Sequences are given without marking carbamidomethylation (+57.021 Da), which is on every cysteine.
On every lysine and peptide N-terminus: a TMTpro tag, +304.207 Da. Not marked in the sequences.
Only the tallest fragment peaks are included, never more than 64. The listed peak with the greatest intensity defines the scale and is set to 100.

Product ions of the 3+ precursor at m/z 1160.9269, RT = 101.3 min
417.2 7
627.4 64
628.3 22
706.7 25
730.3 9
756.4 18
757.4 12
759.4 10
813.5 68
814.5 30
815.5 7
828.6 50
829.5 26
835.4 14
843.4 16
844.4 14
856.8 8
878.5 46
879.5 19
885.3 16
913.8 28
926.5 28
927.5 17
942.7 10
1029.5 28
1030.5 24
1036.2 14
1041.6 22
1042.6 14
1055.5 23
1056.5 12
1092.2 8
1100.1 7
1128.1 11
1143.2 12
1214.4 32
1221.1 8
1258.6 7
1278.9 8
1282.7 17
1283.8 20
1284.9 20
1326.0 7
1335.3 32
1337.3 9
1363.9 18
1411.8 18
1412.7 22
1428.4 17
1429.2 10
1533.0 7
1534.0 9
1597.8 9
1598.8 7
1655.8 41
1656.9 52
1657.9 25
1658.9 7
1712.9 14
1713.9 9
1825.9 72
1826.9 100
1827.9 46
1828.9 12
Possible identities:
  ASQTSVYLQEWDIPFEQVELGEPIGQGR - almost certain, 99%
Modifications: only the fixed ones | Calculated mass: 3479.7534 Da | Intensity explained: 61% | Neutral mass: 3479.759 Da
Ion assignments:
417.2  y4
627.4  y6
628.3  y6 iso1
706.7  y13++ or b10++
756.4  y7
813.5  y8
814.5  y8 iso1
828.6  y15++
878.5  b6
879.5  b6 iso1
885.3  y16++
926.5  y9
927.5  y9 iso1
942.7  y17++
1041.6  b7
1042.6  b7 iso1
1055.5  y10
1056.5  y10 iso1
1221.1  y21++
1282.7  y12 or b9
1411.8  y13 or b10
1533.0  b24++
1597.8  b11
1598.8  b11 iso1
1655.8  y15
1656.9  y15 iso1
1712.9  b12
1713.9  b12 iso1
1825.9  b13
1826.9  b13 iso1

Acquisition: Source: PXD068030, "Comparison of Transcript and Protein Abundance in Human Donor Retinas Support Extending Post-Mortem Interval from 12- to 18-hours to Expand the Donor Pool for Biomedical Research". The sample derives from Homo sapiens. Sample details: material: retina (macular punch inferior to fovea); mixed in multiplex: post-mortem interval 12 h and 18 h, 7 donors; fraction: high pH fraction 23% acetonitrile. The enzyme used for digestion was trypsin. Acquisition details: instrument Orbitrap Eclipse, fragmentation CID. Fragment masses are of low resolution, good to about 0.5 m/z.